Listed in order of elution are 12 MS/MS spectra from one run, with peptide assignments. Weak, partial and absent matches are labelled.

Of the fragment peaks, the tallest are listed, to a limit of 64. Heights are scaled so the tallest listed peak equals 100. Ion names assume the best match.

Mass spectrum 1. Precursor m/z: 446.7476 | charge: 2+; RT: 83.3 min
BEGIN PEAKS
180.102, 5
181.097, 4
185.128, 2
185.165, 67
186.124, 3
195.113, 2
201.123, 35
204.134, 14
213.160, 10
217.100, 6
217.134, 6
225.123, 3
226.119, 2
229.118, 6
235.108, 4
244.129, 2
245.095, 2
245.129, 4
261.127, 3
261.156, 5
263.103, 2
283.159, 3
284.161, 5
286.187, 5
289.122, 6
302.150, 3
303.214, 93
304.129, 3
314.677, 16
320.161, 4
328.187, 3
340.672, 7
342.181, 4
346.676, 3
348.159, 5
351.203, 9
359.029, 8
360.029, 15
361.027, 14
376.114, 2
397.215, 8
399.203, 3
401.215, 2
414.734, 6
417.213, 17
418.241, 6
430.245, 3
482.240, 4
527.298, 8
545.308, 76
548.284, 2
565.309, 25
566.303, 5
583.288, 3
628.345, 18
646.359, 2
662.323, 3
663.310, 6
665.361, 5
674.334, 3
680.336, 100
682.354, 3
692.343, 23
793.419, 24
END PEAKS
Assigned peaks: y2 = 303.214, y3 = 418.241, y4 = 565.309, y4++ = 283.159, y5 = 680.336, y5++ = 340.672, y6 = 793.419, y6++ = 397.215, b2 = 213.160, b3 = 328.187, y2-NH3 = 286.187, y3-NH3 = 401.215, y4-NH3 = 548.284, y5-H2O = 662.323, y5-NH3 = 663.310, a2 = 185.165, int. ID-CO = 201.123, int. ID = 229.118, int. DF-CO = 235.108, int. DK = 244.129, int. DF = 263.103
What it could be: {"VIDFDKR": 0.98}
Modifications: none
Matched intensity: 55%
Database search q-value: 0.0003
Termini: one end was not made by the enzyme

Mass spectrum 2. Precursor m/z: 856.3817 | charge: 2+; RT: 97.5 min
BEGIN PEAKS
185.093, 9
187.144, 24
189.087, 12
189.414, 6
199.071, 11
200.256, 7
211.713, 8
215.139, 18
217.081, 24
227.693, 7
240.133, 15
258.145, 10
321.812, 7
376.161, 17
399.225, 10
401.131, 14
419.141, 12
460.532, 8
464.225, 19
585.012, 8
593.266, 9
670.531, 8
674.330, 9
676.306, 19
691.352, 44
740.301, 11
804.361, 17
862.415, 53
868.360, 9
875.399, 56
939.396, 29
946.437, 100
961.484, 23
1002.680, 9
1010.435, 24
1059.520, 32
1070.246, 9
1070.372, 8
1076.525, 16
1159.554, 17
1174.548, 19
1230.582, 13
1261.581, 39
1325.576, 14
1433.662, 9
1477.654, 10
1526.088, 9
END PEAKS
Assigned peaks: y3 = 464.225, y4 = 593.266, y5 = 740.301, y6 = 868.360, y7 = 939.396, y8 = 1010.435, y11 = 1325.576, b3 = 258.145, y2-NH3 = 376.161, y5-CH4SO = 676.306, y6-CH4SO = 804.361, y7-CH4SO = 875.399, y8-CH4SO = 946.437, y9-CH4SO = 1059.520, y10-CH4SO = 1174.548, y11-CH4SO = 1261.581, y13-CH4SO = 1477.654, b3-H2O = 240.133
What it could be: {"GLSESDIAAQM(ox)EAW(diox)R": 0.85}
Modifications: oxidation on M11 and dioxidation on W14
Matched intensity: 52%
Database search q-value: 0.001

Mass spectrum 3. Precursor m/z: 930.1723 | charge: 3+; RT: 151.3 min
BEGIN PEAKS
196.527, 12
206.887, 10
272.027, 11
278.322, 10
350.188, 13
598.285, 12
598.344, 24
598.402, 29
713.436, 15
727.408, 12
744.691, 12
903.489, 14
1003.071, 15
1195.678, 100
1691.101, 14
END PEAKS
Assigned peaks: y5 = 598.402, y6 = 713.436, y11 = 1195.678, y11++ = 598.344, int. PGSQID = 598.285
What it could be: {"VKGGM(ox)TVSLSGVEAFLPGSQIDVKPVR via the M+1 peak": 0.60}

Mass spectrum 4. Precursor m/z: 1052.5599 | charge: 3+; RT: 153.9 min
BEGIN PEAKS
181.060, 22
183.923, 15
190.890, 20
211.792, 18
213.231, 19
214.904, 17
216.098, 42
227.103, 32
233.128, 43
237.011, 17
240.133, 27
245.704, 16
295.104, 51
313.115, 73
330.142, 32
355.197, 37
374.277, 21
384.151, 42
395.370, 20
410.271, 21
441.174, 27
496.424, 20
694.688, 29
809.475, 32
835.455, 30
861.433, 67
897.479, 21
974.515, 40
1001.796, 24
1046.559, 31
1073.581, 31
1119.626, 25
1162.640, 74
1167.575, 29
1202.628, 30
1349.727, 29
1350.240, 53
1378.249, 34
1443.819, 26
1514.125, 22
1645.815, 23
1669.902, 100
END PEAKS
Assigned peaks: y3 = 374.277, y8 = 861.433, y9 = 974.515, y10 = 1073.581, y11 = 1202.628, y13 = 1443.819, y15 = 1669.902, y15++ = 835.455, y23++ = 1162.640, b2 = 216.098, b3 = 330.142, b3-NH3 = 313.115, b4-NH3 = 384.151, b5-NH3 = 441.174, prec-NH3+++ = 1046.559, int. PE = 227.103, int. PEK = 355.197
What it could be: {"QSNAGPYISGAVGLGLPEKLEVLGEGDEKVK via the M+1 peak": 0.90}
Modifications: none
Matched intensity: 53%
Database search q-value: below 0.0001

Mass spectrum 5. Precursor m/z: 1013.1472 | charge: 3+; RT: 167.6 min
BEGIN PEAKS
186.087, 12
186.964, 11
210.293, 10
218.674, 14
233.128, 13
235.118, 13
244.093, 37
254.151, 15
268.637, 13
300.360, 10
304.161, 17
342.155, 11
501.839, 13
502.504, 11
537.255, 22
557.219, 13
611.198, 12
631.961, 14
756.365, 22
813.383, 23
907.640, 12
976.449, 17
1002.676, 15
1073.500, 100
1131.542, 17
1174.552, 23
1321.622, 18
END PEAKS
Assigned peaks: y2 = 304.161, y6 = 756.365, y7 = 813.383, y8 = 976.449, y9 = 1073.500, y9++ = 537.255, y10 = 1174.552, y11 = 1321.622, b3 = 244.093, b22-H2O++ = 1131.542, int. HP = 235.118, int. FGH = 342.155, int. PSEGGE = 557.219
What it could be: {"GGELFSLFGHPSEGGELFTPYGHSVEER via the M+2 peak": 0.90}
Modifications: none
Matched intensity: 66%
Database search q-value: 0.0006

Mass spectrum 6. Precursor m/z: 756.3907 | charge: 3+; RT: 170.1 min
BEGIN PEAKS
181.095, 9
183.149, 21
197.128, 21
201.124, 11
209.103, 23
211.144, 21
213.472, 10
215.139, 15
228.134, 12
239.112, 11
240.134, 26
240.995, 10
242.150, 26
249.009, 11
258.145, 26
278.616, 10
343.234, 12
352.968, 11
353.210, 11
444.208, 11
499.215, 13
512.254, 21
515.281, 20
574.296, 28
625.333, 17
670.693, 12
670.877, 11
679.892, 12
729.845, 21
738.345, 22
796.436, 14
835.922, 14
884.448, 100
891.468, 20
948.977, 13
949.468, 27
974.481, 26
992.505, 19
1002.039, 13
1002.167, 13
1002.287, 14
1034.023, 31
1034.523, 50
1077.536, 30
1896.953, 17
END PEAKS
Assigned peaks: y3++ = 181.095, y5 = 574.296, y8 = 891.468, y9 = 992.505, y13++ = 729.845, y15++ = 835.922, y16++ = 884.448, y17 = 1896.953, y17++ = 948.977, y19++ = 1034.023, y20++ = 1077.536, b2 = 201.124, b3 = 258.145, b3-H2O = 240.134, int. PL-CO = 183.149, int. PL = 211.144, int. IN = 228.134, y19++ isotope = 1034.523
What it could be: {"LSGLEPLVVDETTGFINVGER, carrying a sodium ion in place of a proton (+21.982 Da) at an undetermined site": 0.90}

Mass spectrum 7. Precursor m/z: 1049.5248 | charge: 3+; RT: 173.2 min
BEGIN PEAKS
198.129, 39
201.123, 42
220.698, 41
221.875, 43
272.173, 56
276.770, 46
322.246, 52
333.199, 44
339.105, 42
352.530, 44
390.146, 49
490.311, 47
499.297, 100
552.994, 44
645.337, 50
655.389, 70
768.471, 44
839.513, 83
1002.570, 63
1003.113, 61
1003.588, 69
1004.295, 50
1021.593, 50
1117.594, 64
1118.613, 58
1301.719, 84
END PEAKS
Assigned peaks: y2 = 272.173, y5 = 499.297, y7 = 655.389, y8 = 768.471, y9 = 839.513, y10 = 1002.570, y11 = 1117.594, y13 = 1301.719
What it could be: {"LGDDSAVM(ox)HVQVISTGSMALDYALGVGGLPR via the M+1 peak": 0.50, "LGDDSAVMHVQVISTGSM(ox)ALDYALGVGGLPR via the M+1 peak": 0.35}

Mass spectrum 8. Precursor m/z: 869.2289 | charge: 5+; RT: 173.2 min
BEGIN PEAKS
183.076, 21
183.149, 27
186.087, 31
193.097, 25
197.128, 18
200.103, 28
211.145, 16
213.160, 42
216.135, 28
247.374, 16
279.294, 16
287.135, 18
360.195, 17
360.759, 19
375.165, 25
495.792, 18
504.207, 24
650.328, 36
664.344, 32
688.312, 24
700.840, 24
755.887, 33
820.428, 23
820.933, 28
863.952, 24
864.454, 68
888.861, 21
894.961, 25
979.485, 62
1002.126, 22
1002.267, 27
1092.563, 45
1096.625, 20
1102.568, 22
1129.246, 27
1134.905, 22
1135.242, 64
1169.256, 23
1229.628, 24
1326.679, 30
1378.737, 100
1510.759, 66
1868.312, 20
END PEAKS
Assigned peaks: y5 = 650.328, y7 = 864.454, y8 = 979.485, y9 = 1092.563, y10 = 1229.628, y11 = 1326.679, y13 = 1510.759, y13++ = 755.887, b2 = 200.103, b2-NH3 = 183.076, b5-NH3 = 504.207, b7-H2O = 688.312, int. TGQ = 287.135
What it could be: {"QAGYTGQMTPLEEGVRDYVQNYLSKPSPHLDTLAFERQ via the M+3 peak": 0.55}

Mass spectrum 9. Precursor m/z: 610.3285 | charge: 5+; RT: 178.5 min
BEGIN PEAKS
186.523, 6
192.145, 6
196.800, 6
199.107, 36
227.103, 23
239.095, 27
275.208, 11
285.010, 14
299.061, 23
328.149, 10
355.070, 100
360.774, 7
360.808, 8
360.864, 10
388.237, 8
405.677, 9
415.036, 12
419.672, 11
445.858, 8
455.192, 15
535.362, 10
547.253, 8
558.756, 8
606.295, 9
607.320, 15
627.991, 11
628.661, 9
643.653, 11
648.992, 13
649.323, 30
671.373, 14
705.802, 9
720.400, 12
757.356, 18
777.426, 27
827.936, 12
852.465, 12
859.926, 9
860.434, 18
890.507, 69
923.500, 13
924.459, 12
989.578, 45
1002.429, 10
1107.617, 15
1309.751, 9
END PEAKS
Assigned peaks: y2 = 275.208, y4 = 535.362, y7 = 852.465, y8 = 923.500, y10 = 1107.617, y12++ = 671.373, y15++ = 859.926, y16++ = 924.459, y17+++ = 648.992, b6 = 607.320, b7 = 720.400, b8 = 777.426, b9 = 890.507, b10 = 989.578, y15-CH4SO++ = 827.936, int. PET = 328.149, y17+++ isotope = 649.323, y15++ isotope = 860.434
What it could be: {"AGLLHDIGLVLPETEM(ox)PHALAGMEFLKK via the M+1 peak": 0.99}
Modifications: oxidation on M16
Matched intensity: 45%
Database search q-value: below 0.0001

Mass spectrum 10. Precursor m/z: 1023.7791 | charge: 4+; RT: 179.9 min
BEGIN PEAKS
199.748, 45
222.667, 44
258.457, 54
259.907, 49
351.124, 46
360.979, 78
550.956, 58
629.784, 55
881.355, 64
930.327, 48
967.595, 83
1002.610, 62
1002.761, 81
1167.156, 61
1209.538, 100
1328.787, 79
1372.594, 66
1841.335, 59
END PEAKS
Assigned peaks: y8 = 967.595, y11 = 1328.787, b7 = 881.355, b10 = 1209.538, b11 = 1372.594
What it could be: {"ETDRTDYQTVYASQTGAVVAPMAGLHFTIPLLQQLQK via the M+1 peak": 0.60}

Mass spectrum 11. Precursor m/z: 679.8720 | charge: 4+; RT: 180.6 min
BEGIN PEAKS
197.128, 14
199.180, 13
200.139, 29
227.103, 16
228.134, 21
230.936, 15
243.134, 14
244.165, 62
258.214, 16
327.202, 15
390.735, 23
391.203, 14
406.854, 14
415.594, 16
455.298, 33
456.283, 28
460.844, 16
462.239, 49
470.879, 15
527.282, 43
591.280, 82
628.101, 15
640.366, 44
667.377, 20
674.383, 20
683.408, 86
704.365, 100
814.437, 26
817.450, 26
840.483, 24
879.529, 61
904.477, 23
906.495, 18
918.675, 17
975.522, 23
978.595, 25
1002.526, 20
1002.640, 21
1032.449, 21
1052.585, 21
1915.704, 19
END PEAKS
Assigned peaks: y2 = 244.165, y3 = 391.203, y4 = 462.239, y5 = 591.280, y6 = 704.365, y7 = 817.450, y8 = 904.477, y9 = 975.522, b2 = 228.134, b4 = 455.298, b6 = 683.408, b7++ = 390.735, b8 = 879.529, b9 = 978.595, b15++ = 814.437, b17++ = 906.495, y3-CH4SO = 327.202, y5-CH4SO = 527.282, y6-CH4SO = 640.366, y8-CH4SO = 840.483, b13-H2O++ = 674.383, a2 = 200.139, int. PV = 197.128, int. IE = 243.134, int. IKVD = 456.283
What it could be: {"NIKVDLPVVGDSKDFLASLIEAM(ox)PK via the M+1 peak": 0.99}
Modifications: oxidation on M23
Matched intensity: 77%
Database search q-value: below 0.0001

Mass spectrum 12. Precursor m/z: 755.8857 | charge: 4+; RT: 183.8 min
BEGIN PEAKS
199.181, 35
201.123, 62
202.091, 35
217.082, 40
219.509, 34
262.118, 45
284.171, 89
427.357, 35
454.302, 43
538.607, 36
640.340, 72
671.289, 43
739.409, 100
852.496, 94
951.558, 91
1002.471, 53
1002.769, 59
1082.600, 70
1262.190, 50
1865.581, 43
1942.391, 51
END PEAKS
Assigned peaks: y2 = 284.171, y5 = 640.340, y6 = 739.409, y7 = 852.496, y8 = 951.558, y9 = 1082.600, b2 = 201.123, int. DT = 217.082, int. FN = 262.118
What it could be: {"VTEDTEQLKFNTAISEMMVLVNELHK via the M+1 peak": 0.90}
Modifications: none
Matched intensity: 56%
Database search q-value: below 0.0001

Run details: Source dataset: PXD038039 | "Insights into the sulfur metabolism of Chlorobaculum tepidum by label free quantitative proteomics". organism=Chlorobaculum tepidum TLS. Lysis in S-TRAP buffer, TCEP/IAA, S-TRAP digestion, C18 desalting; nanoLC (C18, 45 min gradient for globules, 180 min for cells) on Orbitrap Fusion Lumos, DDA, HCD. Conditions of this sample: material: whole cell lysate; time: 40 hours post incubation. Protease for the digest: trypsin. Fragmentation used: HCD.